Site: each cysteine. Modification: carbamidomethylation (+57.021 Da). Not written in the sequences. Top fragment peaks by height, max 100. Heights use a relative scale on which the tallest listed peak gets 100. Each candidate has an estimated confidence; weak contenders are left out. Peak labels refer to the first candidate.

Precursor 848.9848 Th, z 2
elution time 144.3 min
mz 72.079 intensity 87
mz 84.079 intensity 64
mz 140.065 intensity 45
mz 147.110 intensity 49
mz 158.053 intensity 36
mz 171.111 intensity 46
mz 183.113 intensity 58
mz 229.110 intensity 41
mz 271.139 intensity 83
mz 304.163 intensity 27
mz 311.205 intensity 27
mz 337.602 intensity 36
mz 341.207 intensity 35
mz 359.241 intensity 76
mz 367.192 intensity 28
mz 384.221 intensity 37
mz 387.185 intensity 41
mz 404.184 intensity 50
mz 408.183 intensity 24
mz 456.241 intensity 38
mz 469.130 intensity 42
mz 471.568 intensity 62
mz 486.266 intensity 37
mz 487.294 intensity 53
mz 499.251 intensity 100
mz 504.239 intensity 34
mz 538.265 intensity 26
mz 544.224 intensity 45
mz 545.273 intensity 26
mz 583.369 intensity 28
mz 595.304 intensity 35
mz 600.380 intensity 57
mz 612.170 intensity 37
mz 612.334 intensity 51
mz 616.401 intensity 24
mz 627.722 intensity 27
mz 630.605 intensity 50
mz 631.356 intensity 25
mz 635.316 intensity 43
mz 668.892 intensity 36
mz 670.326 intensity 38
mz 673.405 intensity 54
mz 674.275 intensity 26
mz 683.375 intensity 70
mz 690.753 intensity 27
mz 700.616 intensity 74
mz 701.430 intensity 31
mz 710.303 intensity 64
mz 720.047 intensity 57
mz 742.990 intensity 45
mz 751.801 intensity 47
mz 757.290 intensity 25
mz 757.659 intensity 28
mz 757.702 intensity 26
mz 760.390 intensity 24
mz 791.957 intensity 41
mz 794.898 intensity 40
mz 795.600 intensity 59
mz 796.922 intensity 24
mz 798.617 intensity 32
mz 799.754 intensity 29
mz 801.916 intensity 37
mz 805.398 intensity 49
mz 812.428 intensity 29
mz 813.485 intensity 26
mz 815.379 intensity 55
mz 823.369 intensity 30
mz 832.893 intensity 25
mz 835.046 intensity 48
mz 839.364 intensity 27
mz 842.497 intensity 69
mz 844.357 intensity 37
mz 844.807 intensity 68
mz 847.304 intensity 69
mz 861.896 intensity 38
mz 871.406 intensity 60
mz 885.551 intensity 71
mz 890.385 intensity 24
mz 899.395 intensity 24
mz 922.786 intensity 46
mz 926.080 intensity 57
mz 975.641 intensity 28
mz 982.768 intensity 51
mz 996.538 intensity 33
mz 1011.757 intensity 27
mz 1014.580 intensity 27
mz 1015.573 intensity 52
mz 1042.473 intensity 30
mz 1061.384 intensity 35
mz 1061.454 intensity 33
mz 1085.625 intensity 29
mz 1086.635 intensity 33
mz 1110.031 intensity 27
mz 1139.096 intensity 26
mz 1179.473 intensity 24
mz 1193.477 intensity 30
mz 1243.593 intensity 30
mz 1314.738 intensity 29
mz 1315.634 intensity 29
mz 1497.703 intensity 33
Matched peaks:
* 499.251 = b4
* 271.139 = b2
* 359.241 = y3
* 885.551 = y9
* 683.375 = b6
* 600.380 = y6
* 487.294 = y5
* 612.334 = b5
* 384.221 = b3
* 595.304 = b5-NH3
* 996.538 = b9
* 1086.635 = y11 iso1
* 701.430 = y7
* 1085.625 = y11
* 812.428 = b7
* 367.192 = b3-NH3
* 1014.580 = y10
Interpretation: [Carbamyl]-NILDIAEAITLGALAR
ID confidence: highly likely
Not ruled out: nothing close
Modified residues: carbamylation on the N-terminus
Formula: C74H129N21O24
Theoretical neutral mass: 1695.9519 Da
Precursor mass error: +1.8 ppm
Intensity explained: 21%
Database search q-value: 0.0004
From protein: succinate dehydrogenase (sdhA, I3R8D5)
Taxon: Haloferax mediterranei
Measured neutral mass: 1695.955 Da
Residues whose order the peaks leave open: N1-I2, A8-I9, G12-A13, L14-R16

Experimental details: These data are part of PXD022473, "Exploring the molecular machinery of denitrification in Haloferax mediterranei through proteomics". organism=Haloferax mediterranei ATCC 33500. Sample details: strain: R-4 (ATCC 33500); material: membrane fraction (detergent micelles); genotype: wild type; treatment: anaerobic with 50 mM nitrate (denitrifying); time: 6 days anaerobic incubation; medium: 20% salt water with 0.5% yeast extract; extract: Triton X-100 solubilised membrane proteins; method: reversed-phase peptide LC, positive ESI QTOF, Auto MS/MS. Digestion: trypsin. Peptides were fragmented with CID.